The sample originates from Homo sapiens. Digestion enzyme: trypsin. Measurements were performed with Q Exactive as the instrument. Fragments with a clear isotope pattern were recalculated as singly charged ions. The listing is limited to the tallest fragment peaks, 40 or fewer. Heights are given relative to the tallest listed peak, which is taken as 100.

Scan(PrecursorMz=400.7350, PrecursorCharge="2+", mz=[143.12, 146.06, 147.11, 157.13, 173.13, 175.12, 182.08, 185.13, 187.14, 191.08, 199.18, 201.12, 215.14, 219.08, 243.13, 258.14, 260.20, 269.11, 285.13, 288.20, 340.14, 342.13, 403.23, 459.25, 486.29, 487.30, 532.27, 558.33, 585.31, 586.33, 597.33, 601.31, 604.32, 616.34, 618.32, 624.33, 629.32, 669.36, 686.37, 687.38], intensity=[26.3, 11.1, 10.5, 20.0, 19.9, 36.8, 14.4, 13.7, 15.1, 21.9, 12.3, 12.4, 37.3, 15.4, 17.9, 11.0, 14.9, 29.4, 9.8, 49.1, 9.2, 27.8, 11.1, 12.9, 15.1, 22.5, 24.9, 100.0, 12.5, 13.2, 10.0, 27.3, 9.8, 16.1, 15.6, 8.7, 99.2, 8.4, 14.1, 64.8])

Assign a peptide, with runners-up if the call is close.
LEAALQR - 0.95

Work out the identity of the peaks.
[(175.12, "y1"), (215.14, "a2"), (243.13, "b2"), (487.30, "y4"), (558.33, "y5"), (669.36, "y6-H2O"), (687.38, "y6")]

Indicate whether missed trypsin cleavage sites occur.
Count: 0.

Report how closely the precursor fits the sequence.
The m/z should be 400.7349 in theory, so the error is +0.3 ppm.

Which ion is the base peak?
You are looking at y5 at m/z 558.33, which corresponds to the last 5 residues (AALQR), charge 1+.

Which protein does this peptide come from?
Disco-interacting protein 2 homolog C (DIP2C, Q9Y2E4), residues 320 to 326; number of other genes with the same peptide: 3.